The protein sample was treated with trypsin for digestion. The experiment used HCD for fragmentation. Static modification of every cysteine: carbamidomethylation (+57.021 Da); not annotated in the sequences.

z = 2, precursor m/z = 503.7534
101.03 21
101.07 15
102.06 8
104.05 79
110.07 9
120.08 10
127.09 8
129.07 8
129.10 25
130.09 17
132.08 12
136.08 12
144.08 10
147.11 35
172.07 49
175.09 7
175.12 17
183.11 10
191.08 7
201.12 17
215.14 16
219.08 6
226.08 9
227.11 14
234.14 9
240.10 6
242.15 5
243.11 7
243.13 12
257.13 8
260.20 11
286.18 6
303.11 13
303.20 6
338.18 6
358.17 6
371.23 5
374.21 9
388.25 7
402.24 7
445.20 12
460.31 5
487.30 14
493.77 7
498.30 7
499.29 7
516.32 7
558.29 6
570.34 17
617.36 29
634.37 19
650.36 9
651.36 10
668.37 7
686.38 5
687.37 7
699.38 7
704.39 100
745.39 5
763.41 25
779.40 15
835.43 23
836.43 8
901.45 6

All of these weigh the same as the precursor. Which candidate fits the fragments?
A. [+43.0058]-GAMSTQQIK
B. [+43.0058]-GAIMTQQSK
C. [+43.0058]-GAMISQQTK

(A)
b and y ions matched in the spectrum: 10 for A, 5 for B and 6 for C.

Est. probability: 99%
Assignments:
101.03: b1
101.07: immonium Q
104.05: immonium M
129.10: y1-H2O
130.09: y1-NH3
144.08: a2
147.11: y1
172.07: b2
191.08: int(MS-CO)
219.08: int(MS)
242.15: int(QI)
257.13: int(QQ)
260.20: y2
303.11: b3
358.17: int(TQQ)
371.23: y3-NH3
388.25: y3
445.20: int(STQQ)
498.30: y4-H2O
499.29: y4-NH3
516.32: y4
617.36: y5
686.38: y6-H2O
687.37: y6-NH3
704.39: y6
835.43: y7